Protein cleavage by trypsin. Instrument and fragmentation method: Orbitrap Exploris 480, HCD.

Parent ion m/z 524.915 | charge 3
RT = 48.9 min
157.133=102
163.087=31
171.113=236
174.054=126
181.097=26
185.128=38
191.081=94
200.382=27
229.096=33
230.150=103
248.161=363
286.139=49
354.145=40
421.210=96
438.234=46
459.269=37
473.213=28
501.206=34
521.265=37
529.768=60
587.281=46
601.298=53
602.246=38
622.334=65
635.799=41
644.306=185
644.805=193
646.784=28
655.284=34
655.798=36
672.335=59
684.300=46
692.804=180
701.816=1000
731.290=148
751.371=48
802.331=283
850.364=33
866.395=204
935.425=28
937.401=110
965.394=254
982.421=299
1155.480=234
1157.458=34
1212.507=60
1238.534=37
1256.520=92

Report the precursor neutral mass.
1571.723 Da, obtained as 3 × (m/z − 1.00728).

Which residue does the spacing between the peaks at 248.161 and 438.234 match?
The peaks are 190.073 apart, matching tryptophan (W) with oxidation to kynurenine with residue mass 190.074.

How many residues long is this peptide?
Number of residues: 13.

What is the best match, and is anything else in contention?
GIDNDRTEAYW[Trp->Kynurenin]TK
Confidence in the match: strong, 90%
Other contenders: none in contention

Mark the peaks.
248.161 → y2
438.234 → y3
601.298 → y4
672.335 → y5
529.768 → y8^2
587.281 → y9^2
644.306 → y10^2
701.816 → y11^2
171.113 → b2
286.139 → b3
230.150 → y2-H2O
421.210 → y3-NH3
692.804 → y11-H2O^2
354.145 → internal YW[Trp->Kynurenin]
501.206 → internal DNDR
644.805 → y10^2 isotope